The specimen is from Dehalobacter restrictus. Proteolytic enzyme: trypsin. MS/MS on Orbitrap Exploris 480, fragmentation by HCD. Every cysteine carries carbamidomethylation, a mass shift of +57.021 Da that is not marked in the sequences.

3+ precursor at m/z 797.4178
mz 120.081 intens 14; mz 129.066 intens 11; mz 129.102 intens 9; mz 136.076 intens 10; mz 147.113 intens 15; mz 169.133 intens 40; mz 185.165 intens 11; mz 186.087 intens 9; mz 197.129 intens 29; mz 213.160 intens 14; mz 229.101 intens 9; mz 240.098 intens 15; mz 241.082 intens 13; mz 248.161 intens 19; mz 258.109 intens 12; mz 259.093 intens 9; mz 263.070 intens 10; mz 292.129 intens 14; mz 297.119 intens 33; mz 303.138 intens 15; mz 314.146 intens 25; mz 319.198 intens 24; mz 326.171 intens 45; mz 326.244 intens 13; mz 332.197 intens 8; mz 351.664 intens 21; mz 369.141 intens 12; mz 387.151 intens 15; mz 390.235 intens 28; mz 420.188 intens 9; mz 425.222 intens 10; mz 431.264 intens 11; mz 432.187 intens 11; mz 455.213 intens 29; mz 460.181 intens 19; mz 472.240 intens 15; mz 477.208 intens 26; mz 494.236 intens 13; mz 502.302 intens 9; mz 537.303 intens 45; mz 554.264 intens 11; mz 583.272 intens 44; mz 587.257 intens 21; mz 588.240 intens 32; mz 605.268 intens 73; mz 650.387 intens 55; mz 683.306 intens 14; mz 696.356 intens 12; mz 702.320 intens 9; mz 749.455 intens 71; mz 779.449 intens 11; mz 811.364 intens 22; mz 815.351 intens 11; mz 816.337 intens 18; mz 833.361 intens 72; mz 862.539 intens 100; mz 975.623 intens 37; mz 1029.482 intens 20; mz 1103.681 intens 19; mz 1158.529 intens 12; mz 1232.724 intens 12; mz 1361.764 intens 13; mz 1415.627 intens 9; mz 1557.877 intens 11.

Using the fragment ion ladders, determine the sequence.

The 3+ precursor at m/z 797.4178 corresponds to a neutral mass of 2389.232 Da.

For the y series, read from the C-terminus and start from water plus a proton (19.018):
y1 147.113: +128.095 = K
y2 248.161: +101.048 = T
y3 319.198: +71.037 = A
y4 390.235: +71.037 = A
y5 537.303: +147.068 = F
y6 650.387: +113.084 = L/I
y7 749.455: +99.068 = V
y8 862.539: +113.084 = L/I
y9 975.623: +113.084 = L/I
y10 1103.681: +128.058 = Q
y11 1232.724: +129.043 = E
y12 1361.764: +129.040 = E
y14 1557.877: +196.113 = a gap (could be P + V, in either order)
Subtracting the last y ion from MH+: 832.36 = an unassigned stretch

Series: b; read from: N-terminus; start: a proton (1.007):
b2 186.087: +185.080 = a gap (could be A + N, or G + Q, in either order)
b3 314.146: +128.059 = Q
b4 477.208: +163.062 = Y
b5 605.268: +128.060 = Q
b6 702.320: +97.052 = P
b7 833.361: +131.041 = M
b9 1029.482: +196.121 = a gap (could be P + V, in either order)
b10 1158.529: +129.047 = E
b12 1415.627: +257.098 = a gap (could be A + W, or C(+57.02) + P, or E + Q, in either order)

What the steps support is (185.080 Da)QYQPM(196.121 Da)EEQLLVLFAATK; they leave the rest open. Leu and Ile weigh the same, so both are written L.

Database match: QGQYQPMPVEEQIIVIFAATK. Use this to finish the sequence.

Gap 185.080 -> QG (185.080)
Gap 196.121 -> PV (196.121)
Calculated mass 2389.235 Da; observed 2389.232 Da.

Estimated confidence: 99%
Labelled peaks: {"120.081": "Imm-F", "129.102": "y1-H2O", "136.076": "Imm-Y", "147.113": "y1", "169.133": "internal PV-CO", "185.165": "internal IV-CO", "186.087": "b2", "197.129": "internal PV", "213.160": "internal IV", "229.101": "internal PM", "240.098": "internal EQ-H2O", "241.082": "internal EE-H2O", "248.161": "y2", "258.109": "internal EQ", "259.093": "internal EE", "292.129": "internal QY", "297.119": "b3-NH3", "314.146": "b3", "319.198": "y3", "326.171": "internal PVE", "326.244": "internal IIV", "332.197": "internal IFA", "369.141": "internal EEQ-H2O", "387.151": "internal EEQ", "390.235": "y4", "420.188": "internal QYQ", "425.222": "internal PMPV", "431.264": "internal VIFA", "455.213": "internal PVEE", "460.181": "b4-NH3", "477.208": "b4", "537.303": "y5", "554.264": "internal PMPVE", "583.272": "internal PVEEQ", "587.257": "b5-H2O", "588.240": "b5-NH3", "605.268": "b5", "650.387": "y6", "683.306": "internal PMPVEE", "696.356": "internal PVEEQI", "702.320": "b6", "749.455": "y7", "779.449": "y14++", "815.351": "b7-H2O", "816.337": "b7-NH3", "833.361": "b7", "862.539": "y8", "975.623": "y9", "1029.482": "b9", "1103.681": "y10", "1158.529": "b10", "1232.724": "y11", "1361.764": "y12", "1415.627": "b12", "1557.877": "y14"}